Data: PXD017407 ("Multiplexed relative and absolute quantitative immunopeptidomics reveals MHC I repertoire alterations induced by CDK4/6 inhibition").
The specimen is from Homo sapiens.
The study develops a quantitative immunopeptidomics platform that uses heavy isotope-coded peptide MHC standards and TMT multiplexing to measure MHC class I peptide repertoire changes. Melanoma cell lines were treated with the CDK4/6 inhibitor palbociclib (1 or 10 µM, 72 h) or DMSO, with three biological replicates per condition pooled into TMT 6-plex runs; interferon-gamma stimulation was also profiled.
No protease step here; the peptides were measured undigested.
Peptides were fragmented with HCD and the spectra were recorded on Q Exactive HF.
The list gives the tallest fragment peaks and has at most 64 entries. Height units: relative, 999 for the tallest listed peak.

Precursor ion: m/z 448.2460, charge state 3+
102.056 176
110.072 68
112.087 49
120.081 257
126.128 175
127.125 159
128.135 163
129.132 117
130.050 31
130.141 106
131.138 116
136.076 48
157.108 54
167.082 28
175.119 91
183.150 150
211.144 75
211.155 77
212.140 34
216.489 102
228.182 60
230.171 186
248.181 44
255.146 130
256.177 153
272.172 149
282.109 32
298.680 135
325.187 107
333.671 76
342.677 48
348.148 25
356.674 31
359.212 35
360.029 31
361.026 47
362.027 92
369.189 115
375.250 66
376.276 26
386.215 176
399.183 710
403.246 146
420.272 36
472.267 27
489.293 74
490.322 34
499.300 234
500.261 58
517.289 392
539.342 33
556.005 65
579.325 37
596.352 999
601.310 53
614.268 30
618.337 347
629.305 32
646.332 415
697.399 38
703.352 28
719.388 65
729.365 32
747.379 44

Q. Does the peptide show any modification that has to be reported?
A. No, none to report.

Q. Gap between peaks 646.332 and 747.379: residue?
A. The spacing comes out at 101.047. That corresponds to threonine (T), residue mass 101.048.

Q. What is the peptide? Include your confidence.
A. RVFNETPINPR (firm)

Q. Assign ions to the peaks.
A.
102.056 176 imm. E
110.072 68 ?
112.087 49 imm. R-NH3
120.081 257 imm. F
126.128 175 ?
127.125 159 ?
128.135 163 ?
129.132 117 ?
130.050 31 ?
130.141 106 ?
131.138 116 ?
136.076 48 ?
157.108 54 y1-H2O
167.082 28 ?
175.119 91 y1
183.150 150 internal PI-CO
211.144 75 internal PI
211.155 77 ?
212.140 34 ?
216.489 102 ?
228.182 60 a2
230.171 186 ?
248.181 44 ?
255.146 130 y2-NH3
256.177 153 b2
272.172 149 y2
282.109 32 ?
298.680 135 y5 2+
325.187 107 internal PIN
333.671 76 ?
342.677 48 ?
348.148 25 ?
356.674 31 ?
359.212 35 ?
360.029 31 ?
361.026 47 ?
362.027 92 ?
369.189 115 y3-NH3
375.250 66 a3
376.276 26 ?
386.215 176 y3
399.183 710 ?
403.246 146 b3
420.272 36 ?
472.267 27 ?
489.293 74 a4
490.322 34 ?
499.300 234 y4
500.261 58 b4-NH3
517.289 392 b4
539.342 33 ?
556.005 65 ?
579.325 37 y5-NH3
596.352 999 y5
601.310 53 ?
614.268 30 ?
618.337 347 a5
629.305 32 b5-NH3
646.332 415 b5
697.399 38 y6
703.352 28 ?
719.388 65 a6
729.365 32 b6-H2O
747.379 44 b6

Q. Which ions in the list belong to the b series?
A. b2, b3, b4, b5 and b6.

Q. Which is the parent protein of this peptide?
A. Coatomer subunit gamma-1 (COPG1, Q9Y678), residues 32 to 42.

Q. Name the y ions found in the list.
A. y1, y2, y3, y4, y5 and y6.